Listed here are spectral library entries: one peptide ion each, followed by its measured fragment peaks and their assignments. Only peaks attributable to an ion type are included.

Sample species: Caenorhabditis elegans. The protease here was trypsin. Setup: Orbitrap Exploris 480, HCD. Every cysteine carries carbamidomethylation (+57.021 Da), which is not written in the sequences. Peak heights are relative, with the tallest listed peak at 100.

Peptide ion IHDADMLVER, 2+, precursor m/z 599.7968
175.118(13) [y1],
223.154(18) [a2],
251.149(44) [b2],
253.092(15) [internal HD],
304.162(3) [y2],
348.166(3) [b3-18],
366.175(11) [b3],
403.229(4) [y3],
437.215(3) [b4],
439.159(4) [internal HDAD],
499.291(3) [y4-17],
516.308(5) [y4],
534.250(7) [y9-18^2+],
543.253(98) [y9^2+],
590.790(3) [precursor-18^2+],
591.281(3) [precursor-17^2+],
647.352(20) [y5],
762.378(7) [y6],
833.414(30) [y7],
895.434(3) [b8],
948.442(100) [y8],
1085.503(4) [y9]
P(correct): 0.99